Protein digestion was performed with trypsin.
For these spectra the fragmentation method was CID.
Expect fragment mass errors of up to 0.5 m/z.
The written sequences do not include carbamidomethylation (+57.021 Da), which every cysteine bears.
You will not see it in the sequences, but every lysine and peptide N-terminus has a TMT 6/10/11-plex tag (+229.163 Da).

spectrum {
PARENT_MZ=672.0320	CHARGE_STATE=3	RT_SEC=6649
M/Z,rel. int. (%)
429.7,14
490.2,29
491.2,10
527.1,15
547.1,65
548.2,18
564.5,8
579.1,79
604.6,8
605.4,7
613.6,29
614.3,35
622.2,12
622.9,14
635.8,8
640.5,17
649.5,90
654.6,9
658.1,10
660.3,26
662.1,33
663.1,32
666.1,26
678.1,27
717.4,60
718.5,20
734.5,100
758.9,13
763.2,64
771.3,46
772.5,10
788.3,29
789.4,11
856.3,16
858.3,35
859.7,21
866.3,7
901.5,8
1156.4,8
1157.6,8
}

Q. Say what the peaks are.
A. y3+ +WER 490.2, y4+ +G 547.1, y5+ +I 660.3, y6+ +G 717.4, y7+ +A 788.3, y11+ 1156.4, y11++ 579.1, y12++ +S 622.2, b4+ 658.1, b5+ +L 771.3, b6+ +S 858.3, b9++ +PGD 564.5, b10++ +V 614.3, b11++ +A 649.5, b12++ +G 678.1, b13++ +I 734.5, b14++ +G 763.2, b15++ +W 856.3, parent-H2O+++ 666.1, y3+ isotope 491.2, y4+ isotope 548.2, y6+ isotope 718.5, y7+ isotope 789.4

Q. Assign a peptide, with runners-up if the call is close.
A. LDVTLSPGDVAGIGWER (99%)

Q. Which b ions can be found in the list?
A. b4, b5, b6, b9, b10, b11, b12, b13, b14 and b15.

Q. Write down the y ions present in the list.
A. y3, y4, y5, y6, y7, y11 and y12.

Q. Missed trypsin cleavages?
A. No missed cleavages.

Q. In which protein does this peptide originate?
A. HECT domain E3 ubiquitin protein ligase 4 (Hectd4, E9Q2E4), residues 2483 to 2499.